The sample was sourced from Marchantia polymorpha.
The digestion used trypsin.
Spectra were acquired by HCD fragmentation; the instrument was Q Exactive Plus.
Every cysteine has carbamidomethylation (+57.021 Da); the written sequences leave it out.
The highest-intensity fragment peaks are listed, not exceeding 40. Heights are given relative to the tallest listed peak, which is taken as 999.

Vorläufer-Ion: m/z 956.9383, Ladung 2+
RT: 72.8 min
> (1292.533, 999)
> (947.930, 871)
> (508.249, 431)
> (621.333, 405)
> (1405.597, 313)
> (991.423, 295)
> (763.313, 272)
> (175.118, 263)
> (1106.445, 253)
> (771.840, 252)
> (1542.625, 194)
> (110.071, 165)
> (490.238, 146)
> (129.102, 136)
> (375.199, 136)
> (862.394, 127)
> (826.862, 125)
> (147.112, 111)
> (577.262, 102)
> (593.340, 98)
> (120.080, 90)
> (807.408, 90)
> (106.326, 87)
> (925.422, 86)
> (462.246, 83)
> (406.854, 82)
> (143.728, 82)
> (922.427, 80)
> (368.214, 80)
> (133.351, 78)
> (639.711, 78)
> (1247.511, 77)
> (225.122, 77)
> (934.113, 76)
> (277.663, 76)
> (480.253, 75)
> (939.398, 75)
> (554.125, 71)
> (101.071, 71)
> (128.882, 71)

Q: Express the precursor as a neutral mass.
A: Take the m/z, subtract 1.00728, multiply what remains by 2, and you get 1911.862 Da.

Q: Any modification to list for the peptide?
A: Negative.

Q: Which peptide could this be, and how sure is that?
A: ELQHIWDEVGESDAER, probability 99%

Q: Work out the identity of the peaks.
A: [(101.071, "immonium Q"), (110.071, "immonium H"), (175.118, "y1"), (225.122, "b2-H2O"), (375.199, "y3"), (480.253, "a4"), (490.238, "b4-H2O"), (508.249, "b4"), (577.262, "y5"), (593.340, "a5"), (621.333, "b5"), (763.313, "y7"), (771.840, "y13^2+"), (807.408, "b6"), (826.862, "y14-H2O^2+"), (862.394, "y8"), (922.427, "b7"), (947.930, "p-H2O^2+"), (991.423, "y9"), (1106.445, "y10"), (1292.533, "y11"), (1405.597, "y12")]

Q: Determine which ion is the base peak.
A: m/z 1292.533 is assigned as y11, that is, the last 11 residues (WDEVGESDAER), charge 1+.